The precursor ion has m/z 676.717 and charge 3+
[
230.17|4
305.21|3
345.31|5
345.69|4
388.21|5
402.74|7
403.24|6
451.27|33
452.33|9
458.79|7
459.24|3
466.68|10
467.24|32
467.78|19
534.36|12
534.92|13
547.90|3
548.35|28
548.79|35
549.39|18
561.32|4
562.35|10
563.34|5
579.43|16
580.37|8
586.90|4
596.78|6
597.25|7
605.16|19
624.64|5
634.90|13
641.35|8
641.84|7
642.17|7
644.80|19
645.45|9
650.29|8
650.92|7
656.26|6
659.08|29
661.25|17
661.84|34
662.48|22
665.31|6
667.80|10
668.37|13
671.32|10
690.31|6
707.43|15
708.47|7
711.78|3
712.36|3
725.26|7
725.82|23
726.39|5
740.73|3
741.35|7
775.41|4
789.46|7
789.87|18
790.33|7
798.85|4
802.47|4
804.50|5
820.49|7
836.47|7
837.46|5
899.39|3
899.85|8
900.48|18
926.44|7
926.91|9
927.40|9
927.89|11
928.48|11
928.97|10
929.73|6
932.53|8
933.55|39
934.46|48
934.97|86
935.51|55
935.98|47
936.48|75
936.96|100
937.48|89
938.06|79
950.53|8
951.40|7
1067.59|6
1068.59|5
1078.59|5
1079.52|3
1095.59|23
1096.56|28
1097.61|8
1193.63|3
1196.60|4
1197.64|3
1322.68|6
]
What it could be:
1. (+304.21)-RLTEQYPEQQK(+304.21): very strong, 99%
Modifications: a TMTpro tag on the N-terminus and a TMTpro tag on K11
Elemental formula: C77[13C]14H148N20[15N]4O27
Monoisotopic mass: 2027.1297 Da
Matched intensity: 23%
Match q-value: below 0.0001
Protein: NADH-quinone oxidoreductase subunit I (nuoI, A0A291QE48)
Residues: 54-64
Organism: Streptomyces formicae
Measured neutral mass: 2027.129 Da
Matched peaks:
y1: 451.27
y1 13C: 452.33
b5^2+: 466.68
b6^2+: 548.35
y2-18: 561.32
y2-17: 562.35
y2: 579.43
b7^2+: 596.78
b8^2+: 661.84
y8-18^2+: 668.37
y3: 707.43
y3 13C: 708.47
b9^2+: 725.82
b10^2+: 789.87
b4: 804.50
y4: 836.47
y4 13C: 837.46
b5: 932.53
y5: 933.55
b6: 1095.59
y6: 1096.56
y6 13C: 1097.61

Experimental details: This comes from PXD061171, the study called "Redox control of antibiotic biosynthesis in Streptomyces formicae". Species sampled: Streptomyces formicae. Conditions of this sample: material: whole-cell biomass; medium: SFM agar; time: 5 days growth. Protease for the digest: trypsin. Instrument used: Orbitrap Eclipse. Fragmentation used: CID. Fragment tolerance: 0.5 m/z.